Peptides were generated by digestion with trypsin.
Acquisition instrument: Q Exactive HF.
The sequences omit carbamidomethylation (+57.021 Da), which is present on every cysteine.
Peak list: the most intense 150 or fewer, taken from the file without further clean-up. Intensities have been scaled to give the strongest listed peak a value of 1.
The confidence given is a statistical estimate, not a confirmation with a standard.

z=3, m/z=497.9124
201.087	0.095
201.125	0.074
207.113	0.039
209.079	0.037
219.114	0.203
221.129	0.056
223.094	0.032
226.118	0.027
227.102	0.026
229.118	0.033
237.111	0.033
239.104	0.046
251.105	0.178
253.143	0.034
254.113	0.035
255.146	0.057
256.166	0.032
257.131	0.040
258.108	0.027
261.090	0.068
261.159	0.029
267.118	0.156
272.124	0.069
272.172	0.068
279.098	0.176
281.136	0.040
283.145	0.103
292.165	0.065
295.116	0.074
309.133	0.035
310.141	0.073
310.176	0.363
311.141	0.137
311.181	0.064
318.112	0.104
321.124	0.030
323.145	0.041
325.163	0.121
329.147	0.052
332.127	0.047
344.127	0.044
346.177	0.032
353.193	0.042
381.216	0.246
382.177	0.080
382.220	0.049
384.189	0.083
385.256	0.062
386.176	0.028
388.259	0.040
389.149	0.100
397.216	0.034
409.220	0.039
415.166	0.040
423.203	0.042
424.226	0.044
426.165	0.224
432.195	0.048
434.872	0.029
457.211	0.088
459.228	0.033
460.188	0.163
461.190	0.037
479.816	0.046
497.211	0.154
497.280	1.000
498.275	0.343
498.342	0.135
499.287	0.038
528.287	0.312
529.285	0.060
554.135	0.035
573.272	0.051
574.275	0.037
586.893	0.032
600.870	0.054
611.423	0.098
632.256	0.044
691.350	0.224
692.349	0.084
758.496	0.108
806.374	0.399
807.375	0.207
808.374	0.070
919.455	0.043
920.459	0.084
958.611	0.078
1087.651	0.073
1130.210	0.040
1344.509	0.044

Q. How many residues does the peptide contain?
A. 13 residues long.

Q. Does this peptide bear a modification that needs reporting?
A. Nope.

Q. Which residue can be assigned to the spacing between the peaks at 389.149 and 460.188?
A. The difference is 71.039, which corresponds to alanine (A), residue mass 71.037.

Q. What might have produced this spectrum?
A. GMEAALIDYFAYK
Assignment confidence: 0.99

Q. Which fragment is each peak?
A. EAA-H2O internal at 254.113, AAL internal at 256.166, EAA internal at 272.124, y2-H2O+ at 292.165, y2+ at 310.176, y2+ M+1 at 311.181, b3+ at 318.112, MEA internal at 332.127, y5++ at 346.177, y3+ at 381.216, YFA internal at 382.177, y3+ M+1 at 382.220, b4+ at 389.149, DYF internal at 426.165, a5+ at 432.195, b5+ at 460.188, b5+ M+1 at 461.190, y4+ at 528.287, b6+ at 573.272, b6+ M+1 at 574.275, y5+ at 691.350, y5+ M+1 at 692.349, y6+ at 806.374, y6+ M+1 at 807.375, y6+ M+2 at 808.374, y7+ at 919.455